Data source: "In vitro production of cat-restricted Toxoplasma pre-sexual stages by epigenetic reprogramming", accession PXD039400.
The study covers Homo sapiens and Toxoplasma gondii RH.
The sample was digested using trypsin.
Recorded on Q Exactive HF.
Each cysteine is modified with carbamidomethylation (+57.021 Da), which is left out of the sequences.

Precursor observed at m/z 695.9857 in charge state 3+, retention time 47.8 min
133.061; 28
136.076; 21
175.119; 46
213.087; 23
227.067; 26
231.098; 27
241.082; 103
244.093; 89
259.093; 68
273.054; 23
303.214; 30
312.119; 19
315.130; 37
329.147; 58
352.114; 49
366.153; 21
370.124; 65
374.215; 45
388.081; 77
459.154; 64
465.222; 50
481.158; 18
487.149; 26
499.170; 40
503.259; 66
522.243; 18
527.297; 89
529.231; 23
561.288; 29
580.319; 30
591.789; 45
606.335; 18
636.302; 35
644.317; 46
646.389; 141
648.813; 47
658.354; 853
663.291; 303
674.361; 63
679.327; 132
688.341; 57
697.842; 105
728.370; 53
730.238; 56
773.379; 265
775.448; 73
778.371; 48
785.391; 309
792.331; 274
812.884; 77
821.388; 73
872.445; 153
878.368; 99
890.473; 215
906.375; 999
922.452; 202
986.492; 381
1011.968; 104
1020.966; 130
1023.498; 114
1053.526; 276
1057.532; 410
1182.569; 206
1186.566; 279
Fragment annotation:
m/z 175.119: y1
m/z 227.067: b2-NH3
m/z 244.093: b2
m/z 303.214: y2
m/z 315.130: b3
m/z 329.147: int. QAE
m/z 648.813: y11-H2O++
m/z 658.354: y5
m/z 773.379: y6
m/z 812.884: y14-H2O++
m/z 872.445: y7
m/z 986.492: y8
m/z 1057.532: y9
m/z 1186.566: y10
Top hit: DQAEQEAQEANVDPEEKR (confident)
Mods: none | Elemental formula: C83H132N26O37 | Mass error: +5.1 ppm | Backbone bonds with an ion: 10 of 17 | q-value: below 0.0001 | From protein: Inner membrane complex protein IMC2A (BN1205_068950, B9Q8E3) | Residues: 1325-1342 | Measured neutral mass: 2084.935 Da | Order not shown by the fragments: D1-Q2, E4-Q8, P14-E16